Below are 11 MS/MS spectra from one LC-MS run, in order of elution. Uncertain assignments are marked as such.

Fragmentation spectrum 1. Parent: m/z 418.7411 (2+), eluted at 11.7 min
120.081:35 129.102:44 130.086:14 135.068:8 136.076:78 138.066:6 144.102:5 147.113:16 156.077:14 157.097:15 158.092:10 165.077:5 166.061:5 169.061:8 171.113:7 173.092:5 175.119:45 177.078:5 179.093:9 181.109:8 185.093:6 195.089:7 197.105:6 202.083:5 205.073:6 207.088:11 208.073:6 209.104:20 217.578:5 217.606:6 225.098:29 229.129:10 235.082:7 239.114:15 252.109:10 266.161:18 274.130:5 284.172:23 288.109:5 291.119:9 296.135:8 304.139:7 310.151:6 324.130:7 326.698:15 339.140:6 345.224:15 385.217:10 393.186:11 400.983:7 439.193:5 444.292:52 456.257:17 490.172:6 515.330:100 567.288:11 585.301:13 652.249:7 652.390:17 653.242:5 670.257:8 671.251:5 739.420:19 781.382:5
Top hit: HSLGPGLR
Confidence: 0.75
Other possibilities: something else, 0.25
Marked peaks: 158.092 is y1-17; 175.119 is y1; 197.105 is a2; 207.088 is b2-18; 225.098 is b2; 345.224 is y3

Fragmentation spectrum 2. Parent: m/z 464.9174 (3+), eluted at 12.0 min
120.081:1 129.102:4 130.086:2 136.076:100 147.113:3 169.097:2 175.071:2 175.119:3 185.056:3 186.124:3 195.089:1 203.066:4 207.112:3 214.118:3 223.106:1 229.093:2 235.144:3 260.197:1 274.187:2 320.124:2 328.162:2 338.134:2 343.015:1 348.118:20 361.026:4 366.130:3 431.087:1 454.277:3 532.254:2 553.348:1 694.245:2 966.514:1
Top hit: VNNVNGNQVGHIK
Confidence: 0.90
Backbone bonds with an ion: 7 of 12; Residues whose order the peaks leave open: V1-N2, N5-Q8, G10-H11
Marked peaks: 129.102 is y1-18; 130.086 is y1-17; 147.113 is y1; 186.124 is a2; 214.118 is b2; 260.197 is y2; 328.162 is b3; 454.277 is y4; 553.348 is y5; 966.514 is y9

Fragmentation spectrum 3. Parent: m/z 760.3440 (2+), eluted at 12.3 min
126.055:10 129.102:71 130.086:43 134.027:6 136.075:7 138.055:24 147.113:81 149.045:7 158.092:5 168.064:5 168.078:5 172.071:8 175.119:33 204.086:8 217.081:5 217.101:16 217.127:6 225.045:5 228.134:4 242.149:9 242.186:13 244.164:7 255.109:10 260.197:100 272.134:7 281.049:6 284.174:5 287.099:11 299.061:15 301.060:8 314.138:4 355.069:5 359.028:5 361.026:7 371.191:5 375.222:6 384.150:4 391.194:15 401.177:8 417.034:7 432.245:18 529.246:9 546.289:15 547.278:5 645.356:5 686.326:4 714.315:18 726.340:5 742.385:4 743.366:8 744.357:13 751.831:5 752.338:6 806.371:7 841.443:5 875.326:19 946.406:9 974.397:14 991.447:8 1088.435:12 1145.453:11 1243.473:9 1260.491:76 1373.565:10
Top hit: DREQGQC[+58.0055]VNGDLK
Confidence: 0.90
Marked peaks: 129.102 is y1-18; 130.086 is y1-17; 147.113 is y1; 172.071 is NG internal; 242.186 is y2-18; 255.109 is b2-17; 260.197 is y2; 272.134 is b2; 287.099 is NGD internal; 375.222 is y3; 384.150 is b3-17; 401.177 is b3; 432.245 is y4; 546.289 is y5; 645.356 is y6; 714.315 is b6; 751.831 is prec-17^2; 752.338 is prec-17^2 isotope; 806.371 is y7; 875.326 is b7; 946.406 is a8; 974.397 is b8; 991.447 is y9; 1088.435 is b9; 1145.453 is b10; 1243.473 is b11-17; 1260.491 is b11; 1373.565 is b12

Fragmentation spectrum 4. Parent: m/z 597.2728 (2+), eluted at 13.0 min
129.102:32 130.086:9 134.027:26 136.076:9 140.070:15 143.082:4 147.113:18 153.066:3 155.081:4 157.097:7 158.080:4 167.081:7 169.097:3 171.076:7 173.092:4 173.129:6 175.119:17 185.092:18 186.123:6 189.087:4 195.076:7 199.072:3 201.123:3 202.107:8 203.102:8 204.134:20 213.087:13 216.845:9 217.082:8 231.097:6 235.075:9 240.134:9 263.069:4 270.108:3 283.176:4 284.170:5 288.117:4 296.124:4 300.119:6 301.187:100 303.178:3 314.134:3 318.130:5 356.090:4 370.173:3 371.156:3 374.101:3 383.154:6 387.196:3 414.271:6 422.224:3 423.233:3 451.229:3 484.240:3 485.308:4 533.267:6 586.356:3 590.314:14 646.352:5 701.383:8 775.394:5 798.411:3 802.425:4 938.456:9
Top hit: ETC[+58.0055]TDTALPGK
Confidence: 0.90
Marked peaks: 129.102 is y1-18; 130.086 is y1-17; 147.113 is y1; 186.123 is y2-18; 203.102 is a2; 204.134 is y2; 213.087 is b2-18; 231.097 is b2; 270.108 is DTA-18 internal; 283.176 is y3-18; 288.117 is DTA internal; 300.119 is TDT-18 internal; 301.187 is y3; 318.130 is TDT internal; 374.101 is b3-18; 414.271 is y4; 485.308 is y5; 586.356 is y6; 701.383 is y7; 802.425 is y8

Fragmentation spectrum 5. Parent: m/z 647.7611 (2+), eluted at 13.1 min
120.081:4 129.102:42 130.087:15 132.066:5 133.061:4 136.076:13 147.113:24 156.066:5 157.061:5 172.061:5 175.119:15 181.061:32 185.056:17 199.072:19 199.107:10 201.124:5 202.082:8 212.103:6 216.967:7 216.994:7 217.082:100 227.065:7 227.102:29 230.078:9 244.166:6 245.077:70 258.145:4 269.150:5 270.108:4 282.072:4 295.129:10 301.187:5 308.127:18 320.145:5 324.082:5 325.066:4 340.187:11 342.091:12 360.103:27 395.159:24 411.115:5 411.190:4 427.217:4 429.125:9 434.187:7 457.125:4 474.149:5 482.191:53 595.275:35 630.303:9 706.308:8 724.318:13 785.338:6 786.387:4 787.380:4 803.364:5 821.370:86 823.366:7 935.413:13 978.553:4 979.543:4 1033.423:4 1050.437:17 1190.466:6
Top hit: DEDNPELSSC[+58.0055]K
Confidence: 0.90
Marked peaks: 129.102 is y1-18; 130.087 is y1-17; 147.113 is y1; 199.107 is PE-28 internal; 201.124 is LS internal; 202.082 is DN-28 internal; 212.103 is NP internal; 217.082 is a2; 227.065 is b2-18; 227.102 is PE internal; 230.078 is DN internal; 245.077 is b2; 308.127 is y2; 340.187 is PEL internal; 342.091 is b3-18; 360.103 is b3; 395.159 is y3; 411.190 is y7^2; 427.217 is PELS internal; 474.149 is b4; 482.191 is y4; 595.275 is y5; 706.308 is y6-18; 724.318 is y6; 803.364 is y7-18; 821.370 is y7; 935.413 is y8; 1033.423 is y9-17; 1050.437 is y9

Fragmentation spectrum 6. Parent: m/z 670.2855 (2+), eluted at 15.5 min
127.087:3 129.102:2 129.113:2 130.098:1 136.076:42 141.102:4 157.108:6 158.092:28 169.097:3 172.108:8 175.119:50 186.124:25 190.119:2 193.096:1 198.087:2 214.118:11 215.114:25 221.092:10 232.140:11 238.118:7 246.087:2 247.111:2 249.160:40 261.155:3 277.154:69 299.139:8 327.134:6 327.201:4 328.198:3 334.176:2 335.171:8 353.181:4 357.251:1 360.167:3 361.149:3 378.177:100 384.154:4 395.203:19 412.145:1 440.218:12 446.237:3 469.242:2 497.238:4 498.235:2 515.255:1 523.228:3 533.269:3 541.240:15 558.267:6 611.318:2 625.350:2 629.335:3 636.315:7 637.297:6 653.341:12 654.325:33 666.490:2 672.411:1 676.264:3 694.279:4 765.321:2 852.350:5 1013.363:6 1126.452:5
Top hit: NVLC[+58.0055]SAC[+58.0055]SGQGGK
Confidence: 0.90
Marked peaks: 129.102 is y1-18; 186.124 is a2; 214.118 is b2; 261.155 is y3; 327.201 is b3; 446.237 is y5; 515.255 is y6-18; 533.269 is y6; 676.264 is y7-18; 694.279 is y7; 765.321 is y8; 852.350 is y9; 1013.363 is y10; 1126.452 is y11

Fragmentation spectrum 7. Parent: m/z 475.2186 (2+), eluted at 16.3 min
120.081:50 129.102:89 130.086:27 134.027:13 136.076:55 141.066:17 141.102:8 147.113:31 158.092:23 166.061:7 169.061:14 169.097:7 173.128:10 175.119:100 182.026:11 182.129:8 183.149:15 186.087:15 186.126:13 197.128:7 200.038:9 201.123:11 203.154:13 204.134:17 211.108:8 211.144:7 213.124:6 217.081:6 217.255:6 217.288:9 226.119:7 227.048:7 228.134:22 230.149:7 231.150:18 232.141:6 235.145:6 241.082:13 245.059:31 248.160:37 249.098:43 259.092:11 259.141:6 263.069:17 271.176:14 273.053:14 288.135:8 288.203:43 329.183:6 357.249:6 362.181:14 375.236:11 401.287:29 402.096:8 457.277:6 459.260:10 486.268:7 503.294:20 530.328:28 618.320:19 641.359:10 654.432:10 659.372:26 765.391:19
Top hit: EC[+58.0055]EEIIR
Confidence: 0.90
Marked peaks: 158.092 is y1-17; 175.119 is y1; 263.069 is a2; 271.176 is y2-17; 273.053 is b2-18; 288.203 is y2; 401.287 is y3; 402.096 is b3-18; 530.328 is y4; 641.359 is y5-18; 659.372 is y5

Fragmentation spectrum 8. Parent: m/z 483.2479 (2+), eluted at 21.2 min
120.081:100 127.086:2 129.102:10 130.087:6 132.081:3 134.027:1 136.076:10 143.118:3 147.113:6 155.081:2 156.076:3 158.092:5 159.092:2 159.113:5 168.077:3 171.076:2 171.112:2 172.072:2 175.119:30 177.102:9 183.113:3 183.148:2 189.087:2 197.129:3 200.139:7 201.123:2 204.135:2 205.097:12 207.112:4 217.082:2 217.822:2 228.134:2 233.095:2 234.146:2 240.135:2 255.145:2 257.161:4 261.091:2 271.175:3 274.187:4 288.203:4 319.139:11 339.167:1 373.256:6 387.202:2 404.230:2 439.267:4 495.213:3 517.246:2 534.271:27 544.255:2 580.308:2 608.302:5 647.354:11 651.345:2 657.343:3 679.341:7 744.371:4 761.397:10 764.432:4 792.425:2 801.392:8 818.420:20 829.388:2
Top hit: FGNIC[+58.0055]VVR
Confidence: 0.90
Marked peaks: 120.081 is immonium F; 158.092 is y1-17; 172.072 is GN internal; 175.119 is y1; 177.102 is a2; 200.139 is NI-28 internal; 205.097 is b2; 228.134 is NI internal; 233.095 is C[+58.0055]V-28 internal; 257.161 is y2-17; 261.091 is C[+58.0055]V internal; 274.187 is y2; 319.139 is b3; 373.256 is y3; 517.246 is y4-17; 534.271 is y4; 647.354 is y5; 744.371 is y6-17; 761.397 is y6; 801.392 is y7-17; 818.420 is y7

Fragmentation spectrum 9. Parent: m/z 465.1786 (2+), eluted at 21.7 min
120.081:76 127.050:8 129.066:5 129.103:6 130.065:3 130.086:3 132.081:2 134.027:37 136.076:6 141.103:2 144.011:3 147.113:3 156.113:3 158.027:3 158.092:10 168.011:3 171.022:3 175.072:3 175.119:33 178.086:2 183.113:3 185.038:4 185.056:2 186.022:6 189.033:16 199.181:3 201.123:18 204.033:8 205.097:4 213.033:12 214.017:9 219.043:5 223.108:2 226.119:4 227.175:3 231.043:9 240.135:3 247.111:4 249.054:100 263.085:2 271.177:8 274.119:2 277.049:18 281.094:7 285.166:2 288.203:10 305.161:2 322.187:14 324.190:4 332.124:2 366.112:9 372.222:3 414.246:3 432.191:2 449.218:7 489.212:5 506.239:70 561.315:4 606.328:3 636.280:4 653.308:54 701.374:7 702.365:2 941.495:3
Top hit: DC[+58.0055]FGC[+58.0055]LR
Confidence: 0.90
Marked peaks: 120.081 is immonium F; 158.092 is y1-17; 175.119 is y1; 205.097 is FG internal; 219.043 is GC[+58.0055] internal; 249.054 is a2; 271.177 is y2-17; 277.049 is b2; 288.203 is y2; 366.112 is C[+58.0055]FG internal; 432.191 is y3-17; 449.218 is y3; 489.212 is y4-17; 506.239 is y4; 636.280 is y5-17; 653.308 is y5

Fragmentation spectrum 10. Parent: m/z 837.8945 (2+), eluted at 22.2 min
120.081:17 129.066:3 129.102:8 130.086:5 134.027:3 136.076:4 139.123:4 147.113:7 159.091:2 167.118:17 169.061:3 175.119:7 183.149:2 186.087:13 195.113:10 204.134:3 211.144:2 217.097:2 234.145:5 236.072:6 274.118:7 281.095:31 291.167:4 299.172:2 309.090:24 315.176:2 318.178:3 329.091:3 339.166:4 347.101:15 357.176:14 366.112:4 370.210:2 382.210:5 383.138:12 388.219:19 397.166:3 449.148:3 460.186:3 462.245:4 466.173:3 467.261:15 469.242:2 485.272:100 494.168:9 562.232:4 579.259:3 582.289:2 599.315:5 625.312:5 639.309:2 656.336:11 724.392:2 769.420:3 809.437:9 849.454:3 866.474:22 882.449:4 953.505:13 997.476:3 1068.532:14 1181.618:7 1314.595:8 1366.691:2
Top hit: FC[+58.0055]GQLDSPLGNPPGSK
Confidence: 0.90
Marked peaks: 120.081 is immonium F; 129.102 is y1-18; 130.086 is y1-17; 147.113 is y1; 167.118 is PP-28 internal; 183.149 is PL-28 internal; 186.087 is GQ internal; 195.113 is PP internal; 211.144 is PL internal; 234.145 is y2; 281.095 is a2; 291.167 is y3; 299.172 is GQL internal; 309.090 is b2; 339.166 is PPGS internal; 347.101 is C[+58.0055]GQ internal; 357.176 is QLD internal; 366.112 is b3; 370.210 is y4-18; 382.210 is PLGN internal; 388.219 is y4; 460.186 is C[+58.0055]GQL internal; 466.173 is a4; 467.261 is y5-18; 485.272 is y5; 494.168 is b4; 582.289 is y6-17; 599.315 is y6; 639.309 is y7-17; 656.336 is y7; 769.420 is y8; 849.454 is y9-17; 866.474 is y9; 953.505 is y10; 1068.532 is y11; 1181.618 is y12; 1366.691 is y14

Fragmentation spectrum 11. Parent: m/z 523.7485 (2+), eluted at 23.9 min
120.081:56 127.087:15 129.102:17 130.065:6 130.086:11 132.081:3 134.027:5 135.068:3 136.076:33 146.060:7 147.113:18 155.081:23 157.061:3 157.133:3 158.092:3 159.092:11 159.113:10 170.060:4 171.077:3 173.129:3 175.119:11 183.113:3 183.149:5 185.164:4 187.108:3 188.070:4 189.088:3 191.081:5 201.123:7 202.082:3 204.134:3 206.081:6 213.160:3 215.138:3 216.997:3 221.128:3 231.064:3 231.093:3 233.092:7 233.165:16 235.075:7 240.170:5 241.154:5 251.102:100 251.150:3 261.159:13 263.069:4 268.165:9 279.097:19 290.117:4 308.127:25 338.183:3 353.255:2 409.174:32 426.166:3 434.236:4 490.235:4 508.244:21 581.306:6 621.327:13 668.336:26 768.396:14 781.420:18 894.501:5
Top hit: DYFIVTC[+58.0055]K
Confidence: 0.90
Marked peaks: 120.081 is immonium F; 129.102 is y1-18; 130.086 is y1-17; 136.076 is immonium Y; 147.113 is y1; 173.129 is VT-28 internal; 183.113 is VT-18 internal; 185.164 is IV-28 internal; 201.123 is VT internal; 213.160 is IV internal; 233.165 is FI-28 internal; 235.075 is TC[+58.0055]-28 internal; 251.102 is a2; 261.159 is FI internal; 263.069 is TC[+58.0055] internal; 279.097 is b2; 290.117 is y2-18; 308.127 is y2; 409.174 is y3; 426.166 is b3; 490.235 is y4-18; 508.244 is y4; 621.327 is y5; 768.396 is y6

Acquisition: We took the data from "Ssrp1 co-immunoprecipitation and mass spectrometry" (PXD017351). The sample was taken from Mus musculus. The study asks how the histone H2A/H2B chaperone FACT silences endogenous retroviruses in mouse embryonic stem cells. To find Ssrp1 interaction partners, HA-tagged Ssrp1 was immunoprecipitated from mouse embryonic stem cells and compared with cells expressing the HA tag alone. Anti-HA magnetic bead immunoprecipitation from cell lysates, SDS elution, SDS-PAGE, digestion and labelling; EASY-nLC 1200 coupled to Q Exactive HF-X; searched with Proteome Discoverer 2.2. Sample details: strain: E14 embryonic stem cells; material: cells; treatment: bait: 3HA-Ssrp1; extract: anti-HA immunoprecipitation. Proteins were subjected to digestion with trypsin. The fragmentation method was HCD.